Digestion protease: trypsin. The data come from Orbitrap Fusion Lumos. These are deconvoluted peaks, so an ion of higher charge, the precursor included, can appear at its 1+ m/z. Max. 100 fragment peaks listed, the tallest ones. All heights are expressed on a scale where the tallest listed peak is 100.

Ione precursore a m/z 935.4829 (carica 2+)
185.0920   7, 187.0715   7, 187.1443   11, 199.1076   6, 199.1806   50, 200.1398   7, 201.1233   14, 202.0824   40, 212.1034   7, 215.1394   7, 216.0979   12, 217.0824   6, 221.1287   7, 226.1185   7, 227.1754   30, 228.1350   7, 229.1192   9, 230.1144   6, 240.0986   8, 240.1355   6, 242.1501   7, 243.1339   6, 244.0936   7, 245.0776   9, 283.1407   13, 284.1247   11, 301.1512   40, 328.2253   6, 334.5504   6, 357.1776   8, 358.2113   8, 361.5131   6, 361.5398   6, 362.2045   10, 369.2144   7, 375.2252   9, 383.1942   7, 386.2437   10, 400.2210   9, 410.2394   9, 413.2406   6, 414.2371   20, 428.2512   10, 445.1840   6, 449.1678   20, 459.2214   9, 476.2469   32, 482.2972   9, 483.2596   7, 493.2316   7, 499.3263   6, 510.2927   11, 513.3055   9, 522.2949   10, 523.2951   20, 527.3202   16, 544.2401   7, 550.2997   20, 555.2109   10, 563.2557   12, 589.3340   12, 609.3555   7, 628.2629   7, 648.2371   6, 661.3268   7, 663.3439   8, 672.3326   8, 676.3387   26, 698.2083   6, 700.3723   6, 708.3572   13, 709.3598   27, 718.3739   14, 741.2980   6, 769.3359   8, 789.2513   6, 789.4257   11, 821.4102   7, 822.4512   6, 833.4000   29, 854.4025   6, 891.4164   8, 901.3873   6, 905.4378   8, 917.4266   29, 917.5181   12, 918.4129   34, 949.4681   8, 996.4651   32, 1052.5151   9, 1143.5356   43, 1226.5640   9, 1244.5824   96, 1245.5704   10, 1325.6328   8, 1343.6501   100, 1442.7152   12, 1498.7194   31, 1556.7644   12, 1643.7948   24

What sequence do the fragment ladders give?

The neutral mass calculated from the precursor m/z 935.4829 and charge 2+ is 1868.951 Da.

y series, reading in from the C-terminus, initial value water plus a proton (19.018):
y(n) 362.2045: +343.1867 = an unread stretch
y(n) 476.2469: +114.0424 = N
y(n) 589.3340: +113.0871 = L/I
y(n) 718.3739: +129.0399 = E
y(n) 833.4000: +115.0261 = D
y(n) 996.4651: +163.0651 = Y
y(n) 1143.5356: +147.0705 = F
y(n) 1244.5824: +101.0468 = T
y(n) 1343.6501: +99.0677 = V
y(n) 1442.7152: +99.0651 = V
y(n) 1556.7644: +114.0492 = N
y(n) 1643.7948: +87.0304 = S
How far from the last y ion to MH+? 226.16 = perhaps L/I + L/I

b ladder as read from the N-terminus, with a proton (1.007) as the base:
b2 227.1754: +226.1681 = perhaps L/I + L/I
b4 428.2512: +201.0758 = perhaps N + S (order unknown)
b5 527.3202: +99.0690 = V

Sequence with mass gaps: [226.1681 Da]SNVVTFYDELN[343.1867 Da]. L stands for leucine or isoleucine, which have the same mass.

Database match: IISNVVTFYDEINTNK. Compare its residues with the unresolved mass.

II weighs 226.168, for the gap of 226.1681.
TNK weighs 343.186, for the gap of 343.1867.
The whole peptide comes to 1868.952 Da, against 1868.951 measured.

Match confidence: 99%
Peak labels: 1343.6501 (y11), 1244.5824 (y10), 199.1806 (a2), 1143.5356 (y9), 301.1512 (internal-SNV), 202.0824 (internal-SN), 996.4651 (y8), 476.2469 (y4), 227.1754 (b2), 833.4000 (y7), 1643.7948 (y14), 414.2371 (internal-ISNV), 527.3202 (b5), 718.3739 (y6), 201.1233 (internal-IS), 283.1407 (internal-SNV-H2O), 216.0979 (internal-NT), 589.3340 (y5), 1442.7152 (y12), 1556.7644 (y13), 510.2927 (b5-NH3), 362.2045 (y3), 428.2512 (b4), 555.2109 (internal-FYDE), 1226.5640 (y10-H2O), 410.2394 (b4-H2O), 459.2214 (y4-NH3), 245.0776 (internal-DE), 400.2210 (internal-SNVV), 1325.6328 (y11-H2O), 672.3326 (y11++), 357.1776 (internal-EIN), 228.1350 (internal-IN), 200.1398 (internal-IN-CO), 215.1394 (internal-EI-CO), 499.3263 (a5), 243.1339 (internal-EI), 217.0824 (internal-DE-CO)